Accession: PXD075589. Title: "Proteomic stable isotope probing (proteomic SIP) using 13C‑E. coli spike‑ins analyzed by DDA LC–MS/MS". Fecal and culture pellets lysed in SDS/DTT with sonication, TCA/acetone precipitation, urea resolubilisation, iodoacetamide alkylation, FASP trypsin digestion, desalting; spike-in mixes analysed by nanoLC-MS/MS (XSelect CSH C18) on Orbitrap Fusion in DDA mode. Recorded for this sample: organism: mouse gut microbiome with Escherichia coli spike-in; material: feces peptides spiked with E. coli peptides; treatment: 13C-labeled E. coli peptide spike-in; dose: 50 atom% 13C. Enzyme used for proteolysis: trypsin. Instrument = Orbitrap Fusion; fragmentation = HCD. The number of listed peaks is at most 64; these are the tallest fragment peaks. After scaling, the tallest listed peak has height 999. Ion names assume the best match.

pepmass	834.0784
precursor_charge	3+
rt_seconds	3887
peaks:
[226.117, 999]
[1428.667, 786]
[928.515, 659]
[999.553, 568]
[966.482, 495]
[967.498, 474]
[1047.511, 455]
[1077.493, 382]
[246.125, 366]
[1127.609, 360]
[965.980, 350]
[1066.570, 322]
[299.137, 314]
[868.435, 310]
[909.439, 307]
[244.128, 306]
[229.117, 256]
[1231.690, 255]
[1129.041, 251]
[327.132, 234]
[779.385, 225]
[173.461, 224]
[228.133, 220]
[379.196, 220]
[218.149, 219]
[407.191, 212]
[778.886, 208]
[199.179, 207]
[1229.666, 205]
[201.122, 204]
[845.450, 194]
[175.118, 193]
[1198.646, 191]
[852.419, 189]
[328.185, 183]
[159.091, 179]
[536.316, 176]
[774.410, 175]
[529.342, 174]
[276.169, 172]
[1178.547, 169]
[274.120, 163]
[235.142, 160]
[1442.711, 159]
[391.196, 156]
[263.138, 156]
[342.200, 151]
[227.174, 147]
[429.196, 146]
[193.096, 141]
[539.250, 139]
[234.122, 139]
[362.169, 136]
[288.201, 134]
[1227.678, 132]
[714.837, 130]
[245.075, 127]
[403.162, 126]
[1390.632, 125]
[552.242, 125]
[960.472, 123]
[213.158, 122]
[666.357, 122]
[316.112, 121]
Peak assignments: y2 at 218.15, y6 at 774.41, y7 at 845.45, y8 at 960.47, y12 at 1428.67, y12++ at 714.84, y13++ at 778.89, y14++ at 852.42, y15++ at 909.44, y16++ at 965.98, y17++ at 1047.51, y18++ at 1129.04, b3 at 244.13, b4 at 407.19, y2-NH3 at 201.12, y6-NH3++ at 379.20, b3-H2O at 226.12, b5-H2O at 552.24, internal YLN at 391.20, immonium W at 159.09, y13++ M+1 at 779.39, y16++ M+1 at 966.48
Interpretation: GSVYYLNFKPEQNDAWQELAK - 99%
Modifications: none | Precursor mass error: +2.5 ppm | Share of listed intensity explained: 41% | Bonds covered: 11 of 20